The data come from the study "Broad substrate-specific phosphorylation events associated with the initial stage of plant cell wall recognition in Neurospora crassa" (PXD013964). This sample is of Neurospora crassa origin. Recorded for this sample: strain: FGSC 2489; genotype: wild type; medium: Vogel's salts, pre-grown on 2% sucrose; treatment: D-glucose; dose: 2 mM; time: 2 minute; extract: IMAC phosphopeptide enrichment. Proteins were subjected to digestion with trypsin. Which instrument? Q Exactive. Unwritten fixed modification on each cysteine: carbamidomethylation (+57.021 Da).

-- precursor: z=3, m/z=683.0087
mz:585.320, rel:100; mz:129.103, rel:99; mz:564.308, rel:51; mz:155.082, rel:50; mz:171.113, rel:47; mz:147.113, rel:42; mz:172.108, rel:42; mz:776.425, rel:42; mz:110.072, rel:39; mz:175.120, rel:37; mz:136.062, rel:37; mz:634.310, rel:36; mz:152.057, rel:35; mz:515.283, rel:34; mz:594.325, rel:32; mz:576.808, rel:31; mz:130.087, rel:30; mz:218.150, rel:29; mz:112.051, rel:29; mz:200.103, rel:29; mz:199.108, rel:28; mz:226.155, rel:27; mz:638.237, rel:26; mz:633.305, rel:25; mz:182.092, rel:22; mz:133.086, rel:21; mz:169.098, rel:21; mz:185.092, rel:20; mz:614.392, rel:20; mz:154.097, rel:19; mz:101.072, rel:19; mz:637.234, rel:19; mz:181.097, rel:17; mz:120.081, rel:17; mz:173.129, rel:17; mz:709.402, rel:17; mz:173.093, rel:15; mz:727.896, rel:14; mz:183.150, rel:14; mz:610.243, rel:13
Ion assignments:
147.113 y1 +K
614.392 y5
200.103 b2 +QA
129.103 y1-18
130.087 y1-17
727.896 y14-98^2
776.425 y15-98^2
182.092 b2-18
101.072 a1
172.108 a2
Possible identities:
* QAPTPPSSQSATIS[Phospho]PEKLK | low
* QAPTPPSSQS[Phospho]ATISPEKLK | very low
* QAPTPPS[Phospho]SQSATISPEKLK | very low
* QAPTPPSSQSAT[Phospho]ISPEKLK | very low
These differ only in where the modification sits.
Source protein: Vps72/YL1 C-terminal domain-containing protein (NCU06453, Q7RYW5)
Location: 595-613
Organism: Neurospora crassa